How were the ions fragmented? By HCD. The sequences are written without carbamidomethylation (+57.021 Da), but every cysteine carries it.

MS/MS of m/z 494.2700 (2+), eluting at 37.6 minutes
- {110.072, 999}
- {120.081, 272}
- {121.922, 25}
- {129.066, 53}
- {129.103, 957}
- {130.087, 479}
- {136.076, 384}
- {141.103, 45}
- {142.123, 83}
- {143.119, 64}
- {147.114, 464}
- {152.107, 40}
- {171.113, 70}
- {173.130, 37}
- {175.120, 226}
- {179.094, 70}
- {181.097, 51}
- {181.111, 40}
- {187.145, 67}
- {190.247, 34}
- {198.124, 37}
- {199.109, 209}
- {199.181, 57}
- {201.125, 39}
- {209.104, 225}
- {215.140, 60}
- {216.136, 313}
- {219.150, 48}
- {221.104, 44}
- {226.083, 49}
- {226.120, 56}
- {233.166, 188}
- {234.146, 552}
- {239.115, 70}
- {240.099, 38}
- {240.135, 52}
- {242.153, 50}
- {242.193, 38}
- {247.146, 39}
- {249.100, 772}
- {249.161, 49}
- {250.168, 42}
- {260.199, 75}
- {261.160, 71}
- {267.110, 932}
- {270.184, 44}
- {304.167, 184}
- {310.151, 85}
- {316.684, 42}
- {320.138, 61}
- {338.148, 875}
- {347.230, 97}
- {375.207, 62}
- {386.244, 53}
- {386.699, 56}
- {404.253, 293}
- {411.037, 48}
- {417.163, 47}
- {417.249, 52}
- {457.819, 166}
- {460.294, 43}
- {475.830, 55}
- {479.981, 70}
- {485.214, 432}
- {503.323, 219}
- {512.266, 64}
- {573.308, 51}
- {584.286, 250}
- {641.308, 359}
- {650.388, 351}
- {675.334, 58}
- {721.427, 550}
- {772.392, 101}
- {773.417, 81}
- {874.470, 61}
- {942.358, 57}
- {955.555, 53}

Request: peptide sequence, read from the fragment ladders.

Charge 2+ and m/z 494.2700 put the neutral mass of the precursor at 986.525 Da.

y series, read from the C-terminus, starting from water plus a proton (19.018):
y1 147.114: +128.096 = K
y2 234.146: +87.032 = S
y3 347.230: +113.084 = L/I
y4 404.253: +57.023 = G
y5 503.323: +99.070 = V
y6 650.388: +147.065 = F
y7 721.427: +71.039 = A
From the last y ion to the intact peptide (MH+): 266.11 = a mass that would fit E + H

b ladder, read from the N-terminal end, beginning with a proton (1.007):
b2 267.110: +266.103 = a mass that would fit E + H
b3 338.148: +71.038 = A
b4 485.214: +147.066 = F
b5 584.286: +99.072 = V
b6 641.308: +57.022 = G
From the last b ion to the whole peptide (MH+, less water): 328.21 = a gap of unknown composition

Sequence with mass gaps: <gap 266.103>AFVGLSK. L stands for leucine or isoleucine, which have the same mass.

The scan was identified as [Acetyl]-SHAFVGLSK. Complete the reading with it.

Gap 266.103 -> [Acetyl]-SH (266.102)
Whole peptide: calculated 986.519 Da, measured 986.525.

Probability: 99%
Ions assigned:
* 147.114 = y1
* 234.146 = y2
* 347.230 = y3
* 404.253 = y4
* 503.323 = y5
* 650.388 = y6
* 721.427 = y7
* 267.110 = b2
* 338.148 = b3
* 485.214 = b4
* 584.286 = b5
* 641.308 = b6
* 129.103 = y1-H2O
* 130.087 = y1-NH3
* 216.136 = y2-H2O
* 386.244 = y4-H2O
* 249.100 = b2-H2O
* 320.138 = b3-H2O
* 239.115 = a2
* 310.151 = a3
* 143.119 = int GL-CO
* 171.113 = int GL
* 173.130 = int LS-CO
* 181.111 = int HA-CO
* 201.125 = int LS
* 209.104 = int HA
* 219.150 = int FV-CO
* 247.146 = int FV
* 270.184 = int VGL
* 304.167 = int FVG
* 375.207 = int AFVG
* 417.249 = int FVGL
* 110.072 = imm(H)
* 120.081 = imm(F)